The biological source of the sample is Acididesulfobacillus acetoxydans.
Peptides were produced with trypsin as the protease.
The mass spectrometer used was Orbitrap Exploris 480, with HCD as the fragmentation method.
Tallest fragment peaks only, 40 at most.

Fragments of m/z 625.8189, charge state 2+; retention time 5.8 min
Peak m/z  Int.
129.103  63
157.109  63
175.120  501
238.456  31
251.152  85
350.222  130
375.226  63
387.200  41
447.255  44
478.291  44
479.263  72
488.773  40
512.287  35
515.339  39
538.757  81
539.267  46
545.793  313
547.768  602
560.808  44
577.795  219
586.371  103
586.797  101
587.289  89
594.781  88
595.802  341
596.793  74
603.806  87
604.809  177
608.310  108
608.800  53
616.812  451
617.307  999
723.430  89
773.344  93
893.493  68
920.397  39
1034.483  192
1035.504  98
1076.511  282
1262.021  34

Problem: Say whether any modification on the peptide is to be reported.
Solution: No, there is none to report.

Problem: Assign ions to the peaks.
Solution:
precursor-NH3²⁺	617.307
y8²⁺	547.768
y1	175.120
precursor-H2O²⁺	616.812
b8	1076.511
b6	773.344
b8²⁺	538.757
y1-H2O	157.109
y3	478.291
b3	387.200

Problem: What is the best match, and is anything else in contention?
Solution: RTEEQEFRR (strong)